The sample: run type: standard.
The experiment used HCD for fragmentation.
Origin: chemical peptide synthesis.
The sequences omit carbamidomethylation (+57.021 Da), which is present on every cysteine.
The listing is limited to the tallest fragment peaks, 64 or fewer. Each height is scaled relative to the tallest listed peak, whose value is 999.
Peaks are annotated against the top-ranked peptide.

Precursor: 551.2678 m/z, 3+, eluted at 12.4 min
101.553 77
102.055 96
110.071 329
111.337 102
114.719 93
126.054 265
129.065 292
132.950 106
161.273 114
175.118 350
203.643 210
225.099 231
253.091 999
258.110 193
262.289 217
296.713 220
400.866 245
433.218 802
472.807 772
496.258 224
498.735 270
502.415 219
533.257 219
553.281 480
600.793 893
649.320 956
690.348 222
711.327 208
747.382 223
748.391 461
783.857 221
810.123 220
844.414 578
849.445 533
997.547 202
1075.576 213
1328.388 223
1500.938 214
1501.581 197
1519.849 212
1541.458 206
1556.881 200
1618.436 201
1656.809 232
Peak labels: 175.12 (y1 +R); 496.26 (y4 +PSH); 553.28 (y5 +G); 844.41 (y8 +PGH); 600.79 (y12(2+)); 649.32 (y13(2+) +P); 433.22 (y13(3+)); 258.11 (b2 +EQ); 102.06 (a1); 110.07 (H immonium)
ID: EQPPPASTPGHGPSHR - confident
Monoisotopic mass: 1650.7863 Da; Matched intensity: 36%; Bond coverage: 7 of 15; Residues the ladder does not order: E1-Q2, P5-T8, P9-H11, P13-H15